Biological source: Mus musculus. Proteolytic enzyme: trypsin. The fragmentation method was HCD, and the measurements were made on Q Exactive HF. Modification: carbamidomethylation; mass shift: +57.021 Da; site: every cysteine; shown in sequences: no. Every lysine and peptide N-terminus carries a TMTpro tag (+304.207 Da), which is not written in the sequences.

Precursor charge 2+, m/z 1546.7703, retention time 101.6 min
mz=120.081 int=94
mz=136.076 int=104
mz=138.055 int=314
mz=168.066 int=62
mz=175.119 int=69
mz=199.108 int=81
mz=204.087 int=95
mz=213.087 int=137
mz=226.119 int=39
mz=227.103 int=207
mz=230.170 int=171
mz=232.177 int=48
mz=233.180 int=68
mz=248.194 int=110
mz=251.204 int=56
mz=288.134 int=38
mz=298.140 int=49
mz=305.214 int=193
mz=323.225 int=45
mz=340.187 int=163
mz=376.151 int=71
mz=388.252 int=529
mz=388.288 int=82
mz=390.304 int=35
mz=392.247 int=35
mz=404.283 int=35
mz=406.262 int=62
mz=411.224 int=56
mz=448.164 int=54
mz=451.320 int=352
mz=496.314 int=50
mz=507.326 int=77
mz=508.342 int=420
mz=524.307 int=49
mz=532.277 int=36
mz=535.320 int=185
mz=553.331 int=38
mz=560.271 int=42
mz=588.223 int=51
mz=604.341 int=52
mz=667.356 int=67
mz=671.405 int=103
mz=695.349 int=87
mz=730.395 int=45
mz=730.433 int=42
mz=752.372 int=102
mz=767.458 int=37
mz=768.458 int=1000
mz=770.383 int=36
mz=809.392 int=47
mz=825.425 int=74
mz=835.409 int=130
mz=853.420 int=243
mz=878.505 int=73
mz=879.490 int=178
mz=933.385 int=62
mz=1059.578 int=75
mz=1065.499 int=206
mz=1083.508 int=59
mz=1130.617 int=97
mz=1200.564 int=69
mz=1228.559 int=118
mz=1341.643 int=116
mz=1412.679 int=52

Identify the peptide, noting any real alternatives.
T[Phospho]FCGTPDYIAPEIIAYQPYGK 0.90 / TFCGT[Phospho]PDYIAPEIIAYQPYGK 0.05
The doubt is over which residue is modified.

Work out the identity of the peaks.
y1 (451.320) | y2 (508.342) | y3 (671.405) | y4 (768.458) | y6 (1059.578) | y7 (1130.617) | y5-NH3 (879.490) | b2-H3PO4 (535.320) | b3-H3PO4 (695.349) | b4-H3PO4 (752.372) | b5-H3PO4 (853.420) | b5-H2O (933.385) | b7-H3PO4 (1065.499) | b8-H3PO4 (1228.559) | b9-H3PO4 (1341.643) | b10-H3PO4 (1412.679) | int(TP) (199.108) | int(PD) (213.087) | int(QP) (226.119) | int(PE) (227.103) | int(APE) (298.140) | int(PEI) (340.187) | int(PDY) (376.151) | int(IAPE) (411.224) | int(PEIIA) (524.307) | int(PDYIA) (560.271) | imm. F (120.081) | imm. Y (136.076) | cleaved tag (305.214)

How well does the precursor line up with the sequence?
Taking 1546.7704 as the calculated m/z, the error equals -0.1 ppm.

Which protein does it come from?
Protein kinase C alpha type (Prkca, P20444), residues 497 to 517; number of other genes with the same peptide: 2.